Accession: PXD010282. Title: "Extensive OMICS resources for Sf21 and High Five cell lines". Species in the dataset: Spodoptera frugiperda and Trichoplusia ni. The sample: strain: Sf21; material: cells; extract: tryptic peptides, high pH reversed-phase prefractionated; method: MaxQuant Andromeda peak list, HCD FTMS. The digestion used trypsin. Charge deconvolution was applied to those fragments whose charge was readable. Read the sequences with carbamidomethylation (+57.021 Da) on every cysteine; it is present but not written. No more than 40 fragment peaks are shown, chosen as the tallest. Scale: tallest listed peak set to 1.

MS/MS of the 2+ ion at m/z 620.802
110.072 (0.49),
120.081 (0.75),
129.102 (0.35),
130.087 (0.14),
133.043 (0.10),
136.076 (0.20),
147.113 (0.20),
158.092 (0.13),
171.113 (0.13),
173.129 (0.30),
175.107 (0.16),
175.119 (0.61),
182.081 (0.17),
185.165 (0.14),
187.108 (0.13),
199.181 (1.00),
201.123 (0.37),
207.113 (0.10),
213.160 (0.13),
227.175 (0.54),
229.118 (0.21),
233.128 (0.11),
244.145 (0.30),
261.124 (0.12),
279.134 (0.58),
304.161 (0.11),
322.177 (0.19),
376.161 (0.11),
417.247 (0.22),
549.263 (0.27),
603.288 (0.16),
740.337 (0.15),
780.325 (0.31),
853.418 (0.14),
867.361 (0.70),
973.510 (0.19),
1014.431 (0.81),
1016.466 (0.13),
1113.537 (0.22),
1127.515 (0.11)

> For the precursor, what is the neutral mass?
1239.589 Da [(m/z − 1.00728) × 2].

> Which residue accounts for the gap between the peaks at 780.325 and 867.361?
Gap: 87.036 | Match: serine (S) | Residue mass: 87.032

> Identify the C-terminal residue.
Arginine (R).

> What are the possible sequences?
ILFSCASASER (secure)

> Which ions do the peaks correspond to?
120.081 is immonium F | 133.043 is immonium C(cam) | 158.092 is y1-NH3 | 175.119 is y1 | 199.181 is a2 | 227.175 is b2 | 304.161 is y2 | 549.263 is y5 | 780.325 is y7 | 867.361 is y8 | 1014.431 is y9 | 1127.515 is y10

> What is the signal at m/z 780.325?
m/z 780.325: y7, the last 7 residues (CASASER), charge 1+.

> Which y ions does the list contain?
y1, y2, y5, y7, y8, y9 and y10.